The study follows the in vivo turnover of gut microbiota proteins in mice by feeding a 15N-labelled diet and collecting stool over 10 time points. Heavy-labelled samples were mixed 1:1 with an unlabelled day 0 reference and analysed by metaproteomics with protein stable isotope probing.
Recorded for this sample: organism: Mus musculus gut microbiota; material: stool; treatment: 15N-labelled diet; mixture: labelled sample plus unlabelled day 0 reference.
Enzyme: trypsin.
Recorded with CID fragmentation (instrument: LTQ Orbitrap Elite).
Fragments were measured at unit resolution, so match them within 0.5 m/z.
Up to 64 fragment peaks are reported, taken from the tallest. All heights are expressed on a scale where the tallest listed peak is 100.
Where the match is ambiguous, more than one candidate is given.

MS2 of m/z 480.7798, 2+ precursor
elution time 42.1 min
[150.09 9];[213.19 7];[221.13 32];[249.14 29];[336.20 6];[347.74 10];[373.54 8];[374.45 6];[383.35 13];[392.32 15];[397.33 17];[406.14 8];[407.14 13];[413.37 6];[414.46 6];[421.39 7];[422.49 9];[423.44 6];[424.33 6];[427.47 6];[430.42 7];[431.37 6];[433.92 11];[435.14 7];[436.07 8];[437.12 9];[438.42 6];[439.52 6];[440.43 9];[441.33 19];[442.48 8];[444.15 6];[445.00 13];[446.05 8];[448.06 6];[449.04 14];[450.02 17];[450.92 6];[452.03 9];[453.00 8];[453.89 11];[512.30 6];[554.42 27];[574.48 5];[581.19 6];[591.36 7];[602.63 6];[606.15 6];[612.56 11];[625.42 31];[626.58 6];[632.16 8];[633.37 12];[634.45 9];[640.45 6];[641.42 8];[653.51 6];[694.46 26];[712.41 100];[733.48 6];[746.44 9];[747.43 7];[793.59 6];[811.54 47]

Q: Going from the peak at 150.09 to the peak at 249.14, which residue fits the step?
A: A residue mass of 99.07, that of valine (V), matches the observed gap of 99.05.

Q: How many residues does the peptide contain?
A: Residues: 10.

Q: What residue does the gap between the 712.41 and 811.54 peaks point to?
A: They sit 99.13 apart, and that matches valine (V) (residue mass 99.07).

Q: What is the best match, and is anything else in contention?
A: LKGAALASVM
P(correct): 0.99

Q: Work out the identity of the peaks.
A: {"150.09": "y1", "249.14": "y2", "336.20": "y3", "407.14": "y4", "591.36": "y6", "441.33": "b5", "221.13": "b5++", "554.42": "b6", "625.42": "b7", "712.41": "b8", "811.54": "b9", "694.46": "b8-H2O", "793.59": "b9-H2O", "442.48": "b5 M+1", "626.58": "b7 M+1"}

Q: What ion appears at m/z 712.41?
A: You are looking at b8 at m/z 712.41, which corresponds to the first 8 residues (LKGAALAS), charge 1+.

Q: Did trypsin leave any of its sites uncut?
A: Cleavage did not occur after K2; the total is 1.

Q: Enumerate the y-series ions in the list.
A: y1, y2, y3, y4 and y6.